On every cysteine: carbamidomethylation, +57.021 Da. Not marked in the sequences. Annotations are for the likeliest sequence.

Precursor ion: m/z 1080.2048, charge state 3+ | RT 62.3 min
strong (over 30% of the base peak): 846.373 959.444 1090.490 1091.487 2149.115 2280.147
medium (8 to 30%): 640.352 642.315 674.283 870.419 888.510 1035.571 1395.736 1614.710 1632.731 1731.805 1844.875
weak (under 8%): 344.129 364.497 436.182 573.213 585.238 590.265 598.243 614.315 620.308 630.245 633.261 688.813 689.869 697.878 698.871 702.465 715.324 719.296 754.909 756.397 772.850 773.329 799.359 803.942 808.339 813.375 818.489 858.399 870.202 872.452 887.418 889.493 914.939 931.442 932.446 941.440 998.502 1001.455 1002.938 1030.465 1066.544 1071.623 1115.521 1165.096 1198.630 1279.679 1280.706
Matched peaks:
- y6, 702.465
- y8 +AD, 888.510
- y9 +F, 1035.571
- y11(2+) +PF, 640.352
- y12(2+) +D, 697.878
- y14(2+) +VI, 803.942
- y20, 2149.115
- y21 +M, 2280.147
- b8, 846.373
- b9 +L, 959.444
- b10 +M, 1090.490
- b16, 1632.731
- b17 +V, 1731.805
- b18 +I, 1844.875
- y20-NH3(2+), 1066.544
- b6-H2O, 598.243
- b9-H2O, 941.440
- b16-H2O, 1614.710
- int. MPD, 344.129
- b10+i, 1091.487
Peptide candidates:
#1 GINESDMVLMPDASTAVIDPFFADSTLIIR (0.90)
Chemical formula: C143H228N34O47S2 | Calculated monoisotopic mass: 3237.5938 Da | Matched intensity: 64% | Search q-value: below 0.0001 | Protein match: Glutamine synthetase (glnA, P0A9C7) | Location: 60-89 | Neutral mass: 3237.593 Da | Residues whose order the peaks leave open: G1-V8, P11-A16, P20-F21, A23-D24, S25-R30

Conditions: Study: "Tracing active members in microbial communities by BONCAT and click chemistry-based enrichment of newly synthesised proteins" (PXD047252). Species listed for the study: Saccharomyces cerevisiae and Escherichia coli str. K-12 substr. W3110. Recorded for this sample: extract: newly synthesised protein eluate (amino acid-blocked streptavidin beads). Digestion was done with trypsin. The spectra were recorded on Bruker Daltonics timsTOF series.